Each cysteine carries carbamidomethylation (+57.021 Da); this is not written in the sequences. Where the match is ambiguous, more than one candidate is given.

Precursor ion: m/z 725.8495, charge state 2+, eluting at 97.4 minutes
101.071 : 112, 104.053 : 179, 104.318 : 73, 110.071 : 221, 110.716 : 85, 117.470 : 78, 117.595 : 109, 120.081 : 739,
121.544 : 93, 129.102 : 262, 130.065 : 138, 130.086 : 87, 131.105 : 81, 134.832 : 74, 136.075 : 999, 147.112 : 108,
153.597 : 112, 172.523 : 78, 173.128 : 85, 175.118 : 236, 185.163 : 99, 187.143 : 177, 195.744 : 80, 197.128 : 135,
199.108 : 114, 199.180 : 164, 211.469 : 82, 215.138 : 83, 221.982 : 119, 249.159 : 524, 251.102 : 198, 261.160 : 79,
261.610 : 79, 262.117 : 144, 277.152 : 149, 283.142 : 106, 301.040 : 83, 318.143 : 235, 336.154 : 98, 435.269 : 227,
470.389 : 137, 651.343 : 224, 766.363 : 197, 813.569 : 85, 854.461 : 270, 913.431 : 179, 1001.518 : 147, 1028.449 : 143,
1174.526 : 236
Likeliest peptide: IYFNFDTDIFR, 99%
PTMs: none
Formula: C70H95N15O19
Monoisotopic mass: 1449.6929 Da
Error: -5.8 ppm
Bonds covered: 6 of 10
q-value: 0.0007
Protein: Putative Heavy metal efflux pump, CzcA family, Acriflavine resistance protein B (NITMOv2_2410, A0A0K2GCY9)
Location: 95-105
Organism: Nitrospira moscoviensis
Ion assignments:
175.12 y1
435.27 y3
651.34 y5
766.36 y6
913.43 y7
1174.53 y9
277.15 b2
249.16 a2
261.16 internal IF
262.12 internal FN
120.08 F immonium
136.08 Y immonium

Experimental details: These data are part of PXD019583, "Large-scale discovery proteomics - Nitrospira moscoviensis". Sample source (organism): Nitrospira moscoviensis. Conditions of this sample: run type: fraction series; strain: M-1; genome: NZ_CP011801.1; material: cells; medium: NOB mineral salts medium with nitrite; setting: membrane bioreactor, steady state; extract: soluble protein fraction, high pH reversed-phase fractionated; fraction: high pH fraction 7. Proteins were digested with trypsin. The data come from Q Exactive.